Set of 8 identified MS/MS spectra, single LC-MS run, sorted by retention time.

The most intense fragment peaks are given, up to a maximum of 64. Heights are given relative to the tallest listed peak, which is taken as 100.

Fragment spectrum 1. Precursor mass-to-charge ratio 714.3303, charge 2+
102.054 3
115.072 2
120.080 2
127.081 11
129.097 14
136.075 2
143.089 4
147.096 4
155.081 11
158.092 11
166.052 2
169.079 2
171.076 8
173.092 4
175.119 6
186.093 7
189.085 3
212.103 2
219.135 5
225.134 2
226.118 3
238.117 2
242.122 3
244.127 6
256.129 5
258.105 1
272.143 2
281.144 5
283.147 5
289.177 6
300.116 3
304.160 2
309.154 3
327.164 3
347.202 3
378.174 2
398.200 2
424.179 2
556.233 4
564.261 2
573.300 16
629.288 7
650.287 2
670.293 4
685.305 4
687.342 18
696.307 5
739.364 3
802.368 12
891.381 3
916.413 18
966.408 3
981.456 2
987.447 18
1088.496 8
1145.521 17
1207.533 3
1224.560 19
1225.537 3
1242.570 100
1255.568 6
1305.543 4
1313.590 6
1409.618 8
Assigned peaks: y1 +R = 175.12; y3 +TA = 347.20; y5 +PE = 573.30; y6 +N = 687.34; y7 +D = 802.37; y8 +N = 916.41; y9 +A = 987.45; y10 +T = 1088.50; y11 +G = 1145.52; y12 +P = 1242.57; y11-H2O²⁺ = 564.26; y12-H2O = 1224.56; y12-NH3 = 1225.54; b5-NH3 = 424.18; a2 = 158.09; int. PG = 155.08; int. TA = 173.09; int. NP = 212.10; int. APG = 226.12; int. PGT-H2O = 238.12; int. PGT = 256.13; int. APGT = 327.16; int. PGTAND = 556.23; immonium E = 102.05
Candidate: NAPGTANDNPETAR
ID confidence: very strong
Monoisotopic mass: 1426.6437 Da

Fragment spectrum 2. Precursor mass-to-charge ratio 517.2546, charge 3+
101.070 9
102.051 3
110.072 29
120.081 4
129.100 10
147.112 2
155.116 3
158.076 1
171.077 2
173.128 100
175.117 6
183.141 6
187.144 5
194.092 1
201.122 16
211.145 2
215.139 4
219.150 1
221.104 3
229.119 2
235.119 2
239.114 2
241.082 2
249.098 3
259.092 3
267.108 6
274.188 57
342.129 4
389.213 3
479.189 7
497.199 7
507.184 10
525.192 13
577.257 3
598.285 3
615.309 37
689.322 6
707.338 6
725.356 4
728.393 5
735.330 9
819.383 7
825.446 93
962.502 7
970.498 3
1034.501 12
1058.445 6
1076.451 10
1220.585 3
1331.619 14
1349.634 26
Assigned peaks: y1 +R = 175.12; y2 +V = 274.19; y3 +D = 389.21; y5 +PE = 615.31; y6 +I = 728.39; y7 +P = 825.45; y8 +H = 962.50; y10 +EE = 1220.59; y11 +E = 1349.63; b2 +TV = 201.12; y5-NH3 = 598.29; y11-H2O = 1331.62; a2 = 173.13; int. PI = 211.15; int. VE = 229.12; int. HP = 235.12; int. EH-CO = 239.11; int. EE-H2O = 241.08; int. EH-H2O = 249.10; int. EE = 259.09; int. EH = 267.11; int. PED = 342.13; int. EEEH = 525.19; immonium H = 110.07
Candidate: TVEEEHPIPEDVR
ID confidence: very strong
Monoisotopic mass: 1548.7420 Da

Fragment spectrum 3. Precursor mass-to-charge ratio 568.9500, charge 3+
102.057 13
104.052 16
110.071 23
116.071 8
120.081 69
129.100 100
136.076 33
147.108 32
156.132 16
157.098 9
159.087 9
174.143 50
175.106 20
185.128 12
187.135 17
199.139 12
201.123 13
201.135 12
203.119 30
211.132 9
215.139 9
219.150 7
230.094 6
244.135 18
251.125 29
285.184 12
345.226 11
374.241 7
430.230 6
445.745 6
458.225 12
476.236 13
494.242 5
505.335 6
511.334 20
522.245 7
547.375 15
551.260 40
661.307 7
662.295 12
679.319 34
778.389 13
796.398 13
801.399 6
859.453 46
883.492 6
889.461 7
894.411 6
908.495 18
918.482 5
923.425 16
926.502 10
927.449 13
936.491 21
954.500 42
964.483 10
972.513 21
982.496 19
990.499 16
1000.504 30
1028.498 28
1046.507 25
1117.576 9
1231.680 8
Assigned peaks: y4 = 494.24; y5 +G = 551.26; y6 +Q = 679.32; y7 +V = 778.39; b7 = 796.40; b8 +M = 927.45; y6-H2O = 661.31; y6-NH3 = 662.30; immonium M = 104.05; immonium H = 110.07; immonium F = 120.08
Candidate: LQHVNFGMVQGMSTR
ID confidence: strong
Monoisotopic mass: 1703.8236 Da

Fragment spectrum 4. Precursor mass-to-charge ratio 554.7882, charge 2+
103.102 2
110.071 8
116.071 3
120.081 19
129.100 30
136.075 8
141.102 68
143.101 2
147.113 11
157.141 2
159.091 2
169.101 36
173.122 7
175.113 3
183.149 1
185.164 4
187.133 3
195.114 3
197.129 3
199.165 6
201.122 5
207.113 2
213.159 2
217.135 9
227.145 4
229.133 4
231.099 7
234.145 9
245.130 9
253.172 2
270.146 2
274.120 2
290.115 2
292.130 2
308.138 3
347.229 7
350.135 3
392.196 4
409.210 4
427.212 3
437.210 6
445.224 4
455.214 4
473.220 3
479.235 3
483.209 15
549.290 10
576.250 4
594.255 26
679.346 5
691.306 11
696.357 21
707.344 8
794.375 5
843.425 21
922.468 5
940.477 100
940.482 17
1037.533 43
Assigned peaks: y1 +K = 147.11; y2 +S = 234.15; y3 +I = 347.23; y5 +SD = 549.29; y6 +F = 696.36; y7 +F = 843.43; y8 +P = 940.48; y9 +P = 1037.53; y8-H2O = 922.47; a2 = 141.10; int. PP = 195.11; int. IS = 201.12; int. PF-CO = 217.14; int. PF = 245.13; int. FSD = 350.14; int. PFF = 392.20; int. PFFSD = 594.26; int. PPFFSD = 691.31; int. PFFSDI = 707.34; immonium F = 120.08
Candidate: APPFFSDISK
ID confidence: very strong
Monoisotopic mass: 1107.5601 Da

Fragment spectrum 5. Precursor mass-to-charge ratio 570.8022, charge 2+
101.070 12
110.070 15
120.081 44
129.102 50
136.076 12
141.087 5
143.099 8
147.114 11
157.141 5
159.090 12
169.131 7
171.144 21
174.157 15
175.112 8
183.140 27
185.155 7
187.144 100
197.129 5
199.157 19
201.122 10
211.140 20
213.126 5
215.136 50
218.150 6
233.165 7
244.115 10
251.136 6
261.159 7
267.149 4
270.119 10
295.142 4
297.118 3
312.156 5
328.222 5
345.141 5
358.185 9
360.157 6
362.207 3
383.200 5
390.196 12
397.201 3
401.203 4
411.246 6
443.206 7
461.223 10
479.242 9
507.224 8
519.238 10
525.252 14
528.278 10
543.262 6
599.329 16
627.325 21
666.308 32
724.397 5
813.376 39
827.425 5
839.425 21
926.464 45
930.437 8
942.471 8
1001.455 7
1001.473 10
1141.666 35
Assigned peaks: y1 +K = 147.11; y3 +NE = 390.20; y4 +E = 519.24; y5 +F = 666.31; y6 +F = 813.38; y7 +L = 926.46; b2 +TL = 215.14; b3 +L = 328.22; y1-H2O = 129.10; b2-H2O = 197.13; a2 = 187.14; immonium F = 120.08
Candidate: TLLFFENEK
ID confidence: very strong
Monoisotopic mass: 1139.5863 Da

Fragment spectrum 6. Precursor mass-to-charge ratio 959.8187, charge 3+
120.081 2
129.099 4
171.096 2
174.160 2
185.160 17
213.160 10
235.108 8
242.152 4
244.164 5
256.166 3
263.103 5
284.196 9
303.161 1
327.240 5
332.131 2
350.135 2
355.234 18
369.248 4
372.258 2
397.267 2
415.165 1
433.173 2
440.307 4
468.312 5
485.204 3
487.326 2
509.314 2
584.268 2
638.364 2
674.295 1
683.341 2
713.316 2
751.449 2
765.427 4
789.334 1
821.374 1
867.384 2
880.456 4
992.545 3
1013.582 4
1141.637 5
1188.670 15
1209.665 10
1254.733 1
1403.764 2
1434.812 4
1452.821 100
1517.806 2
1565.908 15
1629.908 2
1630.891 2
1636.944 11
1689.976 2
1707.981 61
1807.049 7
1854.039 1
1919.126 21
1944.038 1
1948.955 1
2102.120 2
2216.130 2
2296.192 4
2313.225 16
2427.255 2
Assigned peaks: y4 = 487.33; y6 +YD = 765.43; y8 +LN = 992.55; y10 +PV = 1188.67; y12 +SQ = 1403.76; y13 +N = 1517.81; y14 +L = 1630.89; y17 +DVV = 1944.04; y19 +SA = 2102.12; y20 +N = 2216.13; y21 +P = 2313.23; y22 +N = 2427.26; b2 +DF = 263.10; b3 +S = 350.14; y21-NH3 = 2296.19; b4-H2O = 433.17; a2 = 235.11; immonium F = 120.08
Candidate: DFSTNPNSADVVLNSQPVLNYDALRK
ID confidence: very strong
Monoisotopic mass: 2876.4305 Da

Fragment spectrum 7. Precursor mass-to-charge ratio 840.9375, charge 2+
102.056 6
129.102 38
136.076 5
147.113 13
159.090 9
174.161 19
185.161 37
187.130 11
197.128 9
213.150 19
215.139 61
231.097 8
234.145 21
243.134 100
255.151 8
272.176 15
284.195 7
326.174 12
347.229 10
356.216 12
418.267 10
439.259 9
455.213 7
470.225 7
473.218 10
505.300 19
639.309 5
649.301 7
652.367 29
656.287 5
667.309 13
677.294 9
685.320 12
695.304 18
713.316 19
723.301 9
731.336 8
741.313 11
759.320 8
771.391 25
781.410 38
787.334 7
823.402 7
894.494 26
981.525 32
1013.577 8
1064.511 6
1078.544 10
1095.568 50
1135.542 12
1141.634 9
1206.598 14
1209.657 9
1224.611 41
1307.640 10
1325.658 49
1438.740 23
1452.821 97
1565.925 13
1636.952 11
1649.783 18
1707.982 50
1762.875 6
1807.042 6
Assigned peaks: y1 +K = 147.11; y2 +S = 234.15; y3 +L = 347.23; y4 +A = 418.27; y5 +S = 505.30; y6 +F = 652.37; y7 +E = 781.41; y8 +L = 894.49; y9 +S = 981.53; y10 +N = 1095.57; y11 +E = 1224.61; y12 +T = 1325.66; y13 +L = 1438.74; b2 +LE = 243.13; b3 +L = 356.22; y1-H2O = 129.10; y10-NH3 = 1078.54; y11-H2O = 1206.60; y12-H2O = 1307.64; b4-H2O = 439.26; a2 = 215.14; int. TE = 231.10; immonium E = 102.06
Candidate: LELTENSLEFSALSK
ID confidence: very strong
Monoisotopic mass: 1679.8618 Da

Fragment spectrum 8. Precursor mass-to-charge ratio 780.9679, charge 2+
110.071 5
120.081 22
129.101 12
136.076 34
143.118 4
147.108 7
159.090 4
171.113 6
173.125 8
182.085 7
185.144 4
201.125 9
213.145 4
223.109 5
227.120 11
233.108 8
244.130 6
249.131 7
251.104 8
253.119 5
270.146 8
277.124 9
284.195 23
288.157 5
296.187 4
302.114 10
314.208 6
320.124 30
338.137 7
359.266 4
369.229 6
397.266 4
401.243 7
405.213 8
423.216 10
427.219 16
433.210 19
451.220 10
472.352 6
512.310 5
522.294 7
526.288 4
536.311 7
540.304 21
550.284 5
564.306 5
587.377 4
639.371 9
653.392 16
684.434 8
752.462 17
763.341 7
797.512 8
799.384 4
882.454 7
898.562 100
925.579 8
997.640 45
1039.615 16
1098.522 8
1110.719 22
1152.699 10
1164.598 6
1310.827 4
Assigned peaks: y3 +IVK = 359.27; y4 +I = 472.35; y5 +D = 587.38; y8 +PTI = 898.56; y9 +V = 997.64; y10 +I = 1110.72; y12 +SL = 1310.83; b2 +YS = 251.10; b3 +S = 338.14; b4 +L = 451.22; b5 +I = 564.31; b3-H2O = 320.12; b4-H2O = 433.21; a2 = 223.11; a5 = 536.31; int. SL = 201.13; int. SSL-H2O = 270.15; int. SSL = 288.16; int. SLI = 314.21; int. SSLI = 401.24; int. PTID = 427.22; int. PTIDI = 540.30; int. PTIDII = 653.39; immonium Y = 136.08
Candidate: YSSLIVPTIDIIVK
ID confidence: very strong
Monoisotopic mass: 1559.9174 Da

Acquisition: Enzyme: trypsin.